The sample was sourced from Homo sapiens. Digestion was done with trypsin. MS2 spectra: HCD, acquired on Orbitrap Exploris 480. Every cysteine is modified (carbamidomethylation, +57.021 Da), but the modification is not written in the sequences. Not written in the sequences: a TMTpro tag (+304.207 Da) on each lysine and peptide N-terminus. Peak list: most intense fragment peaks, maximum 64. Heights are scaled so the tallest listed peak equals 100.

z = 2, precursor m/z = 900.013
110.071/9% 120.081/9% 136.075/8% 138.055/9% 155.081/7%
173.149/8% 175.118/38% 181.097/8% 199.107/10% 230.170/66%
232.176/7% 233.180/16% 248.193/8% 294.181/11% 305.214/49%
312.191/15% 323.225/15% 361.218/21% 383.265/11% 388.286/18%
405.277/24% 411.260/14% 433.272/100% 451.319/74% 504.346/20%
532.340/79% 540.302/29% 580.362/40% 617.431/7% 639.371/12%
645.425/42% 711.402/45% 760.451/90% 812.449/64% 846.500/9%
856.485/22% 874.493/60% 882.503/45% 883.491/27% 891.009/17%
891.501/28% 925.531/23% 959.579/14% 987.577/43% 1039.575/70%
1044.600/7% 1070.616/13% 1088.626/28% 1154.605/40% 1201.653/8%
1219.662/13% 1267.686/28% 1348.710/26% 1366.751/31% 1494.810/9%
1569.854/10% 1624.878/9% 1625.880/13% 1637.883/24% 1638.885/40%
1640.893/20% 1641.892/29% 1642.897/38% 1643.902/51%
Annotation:
mz,ion
451.319,y1 +K
580.362,y2 +E
711.402,y3 +M
812.449,y4 +T
925.531,y5 +L
1039.575,y6 +N
1154.605,y7 +D
1267.686,y8 +L
1366.751,y9 +V
433.272,b1 +Q
532.340,b2 +V
645.425,b3 +L
760.451,b4 +D
874.493,b5 +N
987.577,b6 +L
1088.626,b7 +T
1219.662,b8 +M
1348.710,b9 +E
856.485,b5-H2O
1070.616,b7-H2O
1201.653,b8-H2O
405.277,a1
504.346,a2
617.431,a3
846.500,a5
959.579,a6
891.009,precursor-H2O^2
891.501,precursor-NH3^2
305.214,whole tag
Top candidate: QVLDNLTMEK
Match confidence: 0.99
Not ruled out: none close
Protein match: Keratin, type I cytoskeletal 9 (KRT9, P35527)
Organism: Homo sapiens
Order not shown by the fragments: none